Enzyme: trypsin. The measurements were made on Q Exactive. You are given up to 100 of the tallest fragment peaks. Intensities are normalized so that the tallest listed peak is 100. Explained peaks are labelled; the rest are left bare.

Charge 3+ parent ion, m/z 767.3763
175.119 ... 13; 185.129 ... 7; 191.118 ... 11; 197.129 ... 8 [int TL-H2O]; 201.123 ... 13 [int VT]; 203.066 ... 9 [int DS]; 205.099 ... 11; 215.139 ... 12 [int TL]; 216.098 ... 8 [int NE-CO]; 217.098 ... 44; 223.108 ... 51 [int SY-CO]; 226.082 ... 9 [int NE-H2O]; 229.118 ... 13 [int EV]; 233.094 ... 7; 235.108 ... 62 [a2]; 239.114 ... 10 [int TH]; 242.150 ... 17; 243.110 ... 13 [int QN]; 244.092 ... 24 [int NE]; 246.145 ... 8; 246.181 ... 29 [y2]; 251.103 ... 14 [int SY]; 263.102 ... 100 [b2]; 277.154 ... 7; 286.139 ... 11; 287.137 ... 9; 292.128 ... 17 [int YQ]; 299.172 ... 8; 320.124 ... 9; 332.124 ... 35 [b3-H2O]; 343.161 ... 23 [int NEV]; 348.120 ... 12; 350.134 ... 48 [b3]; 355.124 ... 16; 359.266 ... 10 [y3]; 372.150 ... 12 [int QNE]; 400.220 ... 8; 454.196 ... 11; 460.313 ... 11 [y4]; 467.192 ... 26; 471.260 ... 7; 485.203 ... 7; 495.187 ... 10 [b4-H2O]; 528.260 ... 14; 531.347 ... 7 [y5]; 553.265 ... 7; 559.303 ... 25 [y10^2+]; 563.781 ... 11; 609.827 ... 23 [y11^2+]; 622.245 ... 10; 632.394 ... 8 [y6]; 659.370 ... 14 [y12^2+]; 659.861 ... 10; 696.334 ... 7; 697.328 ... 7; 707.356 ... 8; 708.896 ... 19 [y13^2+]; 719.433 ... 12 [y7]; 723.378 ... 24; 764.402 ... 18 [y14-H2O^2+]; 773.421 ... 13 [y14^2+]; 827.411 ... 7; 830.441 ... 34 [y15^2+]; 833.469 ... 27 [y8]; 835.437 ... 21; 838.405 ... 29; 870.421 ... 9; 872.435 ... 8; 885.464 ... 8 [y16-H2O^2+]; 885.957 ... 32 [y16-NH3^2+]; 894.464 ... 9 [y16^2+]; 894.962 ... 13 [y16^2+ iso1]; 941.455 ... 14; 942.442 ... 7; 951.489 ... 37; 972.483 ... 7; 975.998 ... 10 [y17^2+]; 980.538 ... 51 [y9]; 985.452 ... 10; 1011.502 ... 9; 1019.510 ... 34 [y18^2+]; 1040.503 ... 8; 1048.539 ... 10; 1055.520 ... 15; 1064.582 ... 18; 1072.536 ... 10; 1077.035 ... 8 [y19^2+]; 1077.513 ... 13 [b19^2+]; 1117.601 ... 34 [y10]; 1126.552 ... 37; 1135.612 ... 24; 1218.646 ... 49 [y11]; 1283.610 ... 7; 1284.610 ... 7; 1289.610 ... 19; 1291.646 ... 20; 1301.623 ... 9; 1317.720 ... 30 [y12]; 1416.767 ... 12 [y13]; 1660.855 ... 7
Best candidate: FDSYQNEVVTHFNSTATLVK
Match probability: 99%
Other contenders: n/a
PTMs: none; Elemental formula: C103H154N26O34; Theoretical neutral mass: 2299.1121 Da; Bonds covered: 19 of 19; Precursor neutral mass: 2299.107 Da; Residues the ladder does not order: none